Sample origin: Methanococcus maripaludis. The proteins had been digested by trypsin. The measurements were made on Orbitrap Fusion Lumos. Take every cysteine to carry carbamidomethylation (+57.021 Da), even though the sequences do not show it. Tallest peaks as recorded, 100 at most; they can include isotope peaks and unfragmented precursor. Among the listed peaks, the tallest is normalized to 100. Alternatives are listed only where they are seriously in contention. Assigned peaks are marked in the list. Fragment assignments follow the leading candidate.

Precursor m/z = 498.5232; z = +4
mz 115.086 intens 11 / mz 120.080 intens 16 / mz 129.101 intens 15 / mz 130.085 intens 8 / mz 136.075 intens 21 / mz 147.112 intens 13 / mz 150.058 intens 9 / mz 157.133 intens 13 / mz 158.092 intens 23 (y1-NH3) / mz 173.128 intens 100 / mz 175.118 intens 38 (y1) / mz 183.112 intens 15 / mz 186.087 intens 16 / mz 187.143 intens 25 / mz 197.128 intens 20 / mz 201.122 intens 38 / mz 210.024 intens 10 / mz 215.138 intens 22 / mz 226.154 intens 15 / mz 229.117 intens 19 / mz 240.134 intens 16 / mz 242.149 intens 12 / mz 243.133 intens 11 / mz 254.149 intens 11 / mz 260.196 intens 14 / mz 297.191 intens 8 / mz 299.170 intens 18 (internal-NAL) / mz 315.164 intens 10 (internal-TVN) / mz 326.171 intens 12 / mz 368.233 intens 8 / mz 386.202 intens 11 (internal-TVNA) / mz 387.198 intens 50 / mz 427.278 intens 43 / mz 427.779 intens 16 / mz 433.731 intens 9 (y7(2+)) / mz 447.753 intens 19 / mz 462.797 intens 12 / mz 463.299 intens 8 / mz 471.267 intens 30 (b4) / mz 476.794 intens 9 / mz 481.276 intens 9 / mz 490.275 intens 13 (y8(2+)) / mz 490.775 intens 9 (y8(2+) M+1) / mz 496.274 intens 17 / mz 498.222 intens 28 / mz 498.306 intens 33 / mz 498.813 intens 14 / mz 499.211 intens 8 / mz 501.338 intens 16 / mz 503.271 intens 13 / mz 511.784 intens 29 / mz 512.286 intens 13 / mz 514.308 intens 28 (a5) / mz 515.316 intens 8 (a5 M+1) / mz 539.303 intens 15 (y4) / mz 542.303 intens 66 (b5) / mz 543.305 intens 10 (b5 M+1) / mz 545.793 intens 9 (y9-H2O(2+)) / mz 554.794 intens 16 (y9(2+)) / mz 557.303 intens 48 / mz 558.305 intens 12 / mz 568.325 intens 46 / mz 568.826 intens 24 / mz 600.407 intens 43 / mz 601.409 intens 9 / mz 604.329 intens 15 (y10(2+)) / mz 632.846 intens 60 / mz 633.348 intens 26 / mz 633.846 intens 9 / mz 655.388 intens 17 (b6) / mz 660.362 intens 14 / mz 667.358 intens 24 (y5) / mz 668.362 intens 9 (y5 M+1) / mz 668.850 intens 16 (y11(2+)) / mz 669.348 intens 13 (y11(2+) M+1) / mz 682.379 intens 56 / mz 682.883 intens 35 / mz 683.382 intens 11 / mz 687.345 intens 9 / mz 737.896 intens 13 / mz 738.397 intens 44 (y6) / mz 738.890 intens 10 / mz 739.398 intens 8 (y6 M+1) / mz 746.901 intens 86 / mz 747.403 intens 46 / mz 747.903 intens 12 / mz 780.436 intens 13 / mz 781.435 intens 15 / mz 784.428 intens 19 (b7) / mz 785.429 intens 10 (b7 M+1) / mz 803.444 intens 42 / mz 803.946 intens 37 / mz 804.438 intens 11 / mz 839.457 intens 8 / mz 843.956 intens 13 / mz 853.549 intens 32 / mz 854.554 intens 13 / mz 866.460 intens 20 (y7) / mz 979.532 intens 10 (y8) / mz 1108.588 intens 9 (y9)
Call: RTVNALEVELQAQHNLR - firm
Modifications: none
Monoisotopic mass: 1990.0708 Da
Mass error: -3.6 ppm
Cleavages seen: 11 of 16
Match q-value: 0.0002
Order taken from the database: R1-N4, H14-L16